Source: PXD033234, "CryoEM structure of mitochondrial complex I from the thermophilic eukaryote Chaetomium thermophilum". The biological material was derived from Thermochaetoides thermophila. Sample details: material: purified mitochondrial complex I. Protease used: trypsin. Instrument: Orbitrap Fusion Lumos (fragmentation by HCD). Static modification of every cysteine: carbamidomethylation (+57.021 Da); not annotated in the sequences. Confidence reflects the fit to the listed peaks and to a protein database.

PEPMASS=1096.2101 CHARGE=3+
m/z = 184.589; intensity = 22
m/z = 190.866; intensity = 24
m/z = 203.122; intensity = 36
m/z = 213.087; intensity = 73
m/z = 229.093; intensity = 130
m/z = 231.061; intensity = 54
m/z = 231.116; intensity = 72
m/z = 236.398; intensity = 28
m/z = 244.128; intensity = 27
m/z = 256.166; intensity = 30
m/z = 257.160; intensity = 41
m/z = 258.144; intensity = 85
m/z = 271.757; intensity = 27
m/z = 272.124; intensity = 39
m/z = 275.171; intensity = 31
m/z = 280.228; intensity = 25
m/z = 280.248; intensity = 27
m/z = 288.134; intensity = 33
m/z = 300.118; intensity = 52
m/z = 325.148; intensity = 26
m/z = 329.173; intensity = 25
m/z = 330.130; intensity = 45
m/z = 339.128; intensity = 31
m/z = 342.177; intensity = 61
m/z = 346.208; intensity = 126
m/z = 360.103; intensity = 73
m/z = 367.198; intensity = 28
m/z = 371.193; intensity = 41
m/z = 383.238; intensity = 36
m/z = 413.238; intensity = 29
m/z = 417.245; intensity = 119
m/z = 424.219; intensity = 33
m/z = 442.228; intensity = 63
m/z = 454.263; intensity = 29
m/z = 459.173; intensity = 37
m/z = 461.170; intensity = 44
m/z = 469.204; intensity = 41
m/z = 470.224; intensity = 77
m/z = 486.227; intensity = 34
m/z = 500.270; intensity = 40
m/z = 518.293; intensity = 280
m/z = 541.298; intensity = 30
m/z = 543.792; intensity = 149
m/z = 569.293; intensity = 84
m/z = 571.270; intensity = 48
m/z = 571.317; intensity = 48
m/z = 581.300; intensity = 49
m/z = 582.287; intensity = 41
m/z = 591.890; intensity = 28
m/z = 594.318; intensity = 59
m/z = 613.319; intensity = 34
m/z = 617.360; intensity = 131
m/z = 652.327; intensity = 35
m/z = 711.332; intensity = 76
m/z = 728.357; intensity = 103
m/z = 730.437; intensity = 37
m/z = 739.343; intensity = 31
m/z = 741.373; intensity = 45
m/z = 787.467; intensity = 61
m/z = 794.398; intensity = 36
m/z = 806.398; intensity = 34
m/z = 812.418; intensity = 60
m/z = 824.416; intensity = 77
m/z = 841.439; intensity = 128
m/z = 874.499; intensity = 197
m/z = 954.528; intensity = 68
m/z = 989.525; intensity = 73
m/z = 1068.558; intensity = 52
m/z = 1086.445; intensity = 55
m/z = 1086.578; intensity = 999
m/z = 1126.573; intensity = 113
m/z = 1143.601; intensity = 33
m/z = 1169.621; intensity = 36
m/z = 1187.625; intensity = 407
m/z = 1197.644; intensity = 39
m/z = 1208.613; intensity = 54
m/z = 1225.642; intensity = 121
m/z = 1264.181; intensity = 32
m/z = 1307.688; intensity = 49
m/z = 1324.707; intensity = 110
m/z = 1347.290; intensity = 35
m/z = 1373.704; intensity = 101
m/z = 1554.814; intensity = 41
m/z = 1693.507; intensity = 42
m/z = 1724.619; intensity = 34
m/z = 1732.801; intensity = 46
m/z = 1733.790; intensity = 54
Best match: NGGLSGIEIIDGVVMVDDEWTPDSGLVTAAQK
Conf.: very strong, 99%
Chemical formula: C142H228N36O51S
Matched intensity: 82%
Bond coverage: 21 of 31
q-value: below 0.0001
Organism: Chaetomium thermophilum
Ion assignments: 203.122 = internal-VM-CO | 213.087 = internal-PD | 229.093 = b3 | 231.061 = internal-DD | 231.116 = internal-VM | 244.128 = internal-TAA | 256.166 = internal-GVV | 257.160 = y2-H2O | 258.144 = y2-NH3 | 272.124 = internal-DGV | 275.171 = y2 | 288.134 = internal-WT | 300.118 = internal-PDS | 325.148 = b4-NH3 | 330.130 = internal-VDD | 342.177 = b4 | 346.208 = y3 | 360.103 = internal-DDE | 371.193 = internal-DGVV | 413.238 = internal-GIEI | 417.245 = y4 | 459.173 = internal-VDDE | 461.170 = internal-MVDD | 469.204 = b6-NH3 | 470.224 = internal-PDSGL | 486.227 = b6 | 518.293 = y5 | 543.792 = y11^2 | 569.293 = internal-PDSGLV | 581.300 = b7-H2O | 582.287 = b7-NH3 | 594.318 = y12^2 | 617.360 = y6 | 711.332 = b8-NH3 | 728.357 = b8 | 787.467 = y8 | 824.416 = b9-NH3 | 841.439 = b9 | 874.499 = y9 | 954.528 = b10 | 989.525 = y10 | 1068.558 = y11-H2O | 1086.578 = y11 | 1126.573 = b12 | 1169.621 = y12-H2O | 1187.625 = y12 | 1197.644 = a13 | 1208.613 = b13-NH3 | 1225.642 = b13 | 1307.688 = b14-NH3 | 1324.707 = b14 | 1373.704 = y13 | 1554.814 = b16 | 1732.801 = y16 | 1733.790 = y16 M+1